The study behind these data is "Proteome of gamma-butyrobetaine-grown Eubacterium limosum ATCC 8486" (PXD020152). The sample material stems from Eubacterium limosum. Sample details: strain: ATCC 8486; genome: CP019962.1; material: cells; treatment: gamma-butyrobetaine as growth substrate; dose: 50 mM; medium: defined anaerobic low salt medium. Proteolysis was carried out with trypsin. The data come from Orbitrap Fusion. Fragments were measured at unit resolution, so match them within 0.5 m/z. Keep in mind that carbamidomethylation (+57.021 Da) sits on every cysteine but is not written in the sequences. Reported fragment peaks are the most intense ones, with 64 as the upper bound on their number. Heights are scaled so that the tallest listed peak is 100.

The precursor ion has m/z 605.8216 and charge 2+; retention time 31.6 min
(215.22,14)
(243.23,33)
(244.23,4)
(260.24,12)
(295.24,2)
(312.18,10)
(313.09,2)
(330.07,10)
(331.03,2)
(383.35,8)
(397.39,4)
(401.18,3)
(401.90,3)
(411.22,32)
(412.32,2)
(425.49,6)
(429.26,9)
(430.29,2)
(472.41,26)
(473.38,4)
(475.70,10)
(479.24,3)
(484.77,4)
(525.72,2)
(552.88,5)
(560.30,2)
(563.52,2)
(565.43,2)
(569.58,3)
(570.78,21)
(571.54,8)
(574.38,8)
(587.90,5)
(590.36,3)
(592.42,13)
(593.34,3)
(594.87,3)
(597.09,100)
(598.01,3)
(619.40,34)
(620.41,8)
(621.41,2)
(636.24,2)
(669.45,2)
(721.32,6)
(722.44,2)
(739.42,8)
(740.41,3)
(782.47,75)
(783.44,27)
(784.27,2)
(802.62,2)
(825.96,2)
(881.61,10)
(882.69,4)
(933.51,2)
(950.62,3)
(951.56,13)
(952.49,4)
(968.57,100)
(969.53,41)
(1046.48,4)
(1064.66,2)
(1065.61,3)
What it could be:
  LESVYFPDLK, 99%
Modifications: none | Elemental formula: C58H87N11O17 | Error: +0.4 ppm | Explained intensity: 83% | Order taken from the database: L1-E2, P7-D8
Annotated peaks:
(215.22,14) a2
(243.23,33) b2
(244.23,4) ?
(260.24,12) y2
(295.24,2) ?
(312.18,10) b3-H2O
(313.09,2) ?
(330.07,10) b3
(331.03,2) ?
(383.35,8) ?
(397.39,4) ?
(401.18,3) ?
(401.90,3) ?
(411.22,32) b4-H2O
(412.32,2) b4-H2O isotope
(425.49,6) ?
(429.26,9) b4
(430.29,2) b4 isotope
(472.41,26) y4
(473.38,4) y4 isotope
(475.70,10) ?
(479.24,3) ?
(484.77,4) y8^2+
(525.72,2) ?
(552.88,5) ?
(560.30,2) ?
(563.52,2) ?
(565.43,2) ?
(569.58,3) ?
(570.78,21) ?
(571.54,8) ?
(574.38,8) b5-H2O
(587.90,5) ?
(590.36,3) ?
(592.42,13) b5
(593.34,3) b5 isotope
(594.87,3) ?
(597.09,100) precursor-H2O^2+
(598.01,3) ?
(619.40,34) y5
(620.41,8) y5 isotope
(621.41,2) ?
(636.24,2) ?
(669.45,2) ?
(721.32,6) b6-H2O
(722.44,2) b6-H2O isotope
(739.42,8) b6
(740.41,3) b6 isotope
(782.47,75) y6
(783.44,27) y6 isotope
(784.27,2) ?
(802.62,2) ?
(825.96,2) ?
(881.61,10) y7
(882.69,4) y7 isotope
(933.51,2) b8-H2O
(950.62,3) y8-H2O
(951.56,13) b8 or y8-NH3
(952.49,4) ?
(968.57,100) y8
(969.53,41) y8 isotope
(1046.48,4) b9-H2O
(1064.66,2) b9
(1065.61,3) ?